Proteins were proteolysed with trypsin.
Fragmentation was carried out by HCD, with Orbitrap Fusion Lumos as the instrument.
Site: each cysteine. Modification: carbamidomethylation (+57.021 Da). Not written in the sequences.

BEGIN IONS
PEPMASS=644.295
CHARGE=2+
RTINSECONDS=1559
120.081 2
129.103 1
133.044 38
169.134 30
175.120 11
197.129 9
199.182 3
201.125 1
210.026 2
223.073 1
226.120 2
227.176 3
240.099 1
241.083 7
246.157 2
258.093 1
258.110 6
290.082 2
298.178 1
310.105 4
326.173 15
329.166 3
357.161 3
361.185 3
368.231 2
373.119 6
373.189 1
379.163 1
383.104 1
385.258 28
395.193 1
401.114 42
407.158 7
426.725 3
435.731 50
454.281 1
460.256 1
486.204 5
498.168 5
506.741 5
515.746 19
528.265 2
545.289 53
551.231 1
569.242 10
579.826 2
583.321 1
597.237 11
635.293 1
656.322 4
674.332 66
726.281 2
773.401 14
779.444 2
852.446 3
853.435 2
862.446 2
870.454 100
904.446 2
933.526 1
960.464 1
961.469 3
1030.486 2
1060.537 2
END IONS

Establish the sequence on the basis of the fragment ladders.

Precursor m/z 644.295, charge 2+, neutral mass 1286.575 Da.

Reading the y ions from the C-terminus, with water plus a proton (19.018) as the start:
y1 175.120: +156.102 = R
y3 385.258: +210.138 = possibly L/I + P
y4 545.289: +160.031 = C(+57.02)
y5 674.332: +129.043 = E
y6 773.401: +99.069 = V
y7 870.454: +97.053 = P
y8 1030.486: +160.032 = C(+57.02)
Mass difference, last y ion to MH+: 257.10 = possibly A + W, or C(+57.02) + P, or E + Q

So far the sequence reads [gap 257.10]CPVEC[gap 210.138]R, with masses in place of the unread parts.

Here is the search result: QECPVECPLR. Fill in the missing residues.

QE weighs 257.101, for the gap of 257.10.
PL weighs 210.137, for the gap of 210.138.
Its calculated mass is 1286.575 Da, and the precursor gives 1286.575.

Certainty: 0.99
Fragment assignments: y1 +R 175.12, y3 +PL 385.26, y4 +C 545.29, y5 +E 674.33, y6 +V 773.40, y7 +P 870.45, y7++ 435.73, y8 +C 1030.49, y8++ 515.75, b2 +QE 258.11, y3-NH3 368.23, y4-NH3 528.27, y5-H2O 656.32, y7-H2O 852.45, y7-NH3 853.44, y7-H2O++ 426.73, y8-H2O++ 506.74, b2-H2O 240.10, b2-NH3 241.08, b3-NH3 401.11, b4-NH3 498.17, b5-NH3 597.24, b6-NH3 726.28, prec-H2O++ 635.29, PV-CO internal 169.13, PV internal 197.13, CP internal 258.09, EC internal 290.08, PVE internal 326.17, CPV internal 357.16, ECPV internal 486.20, Imm-C(cam) 133.04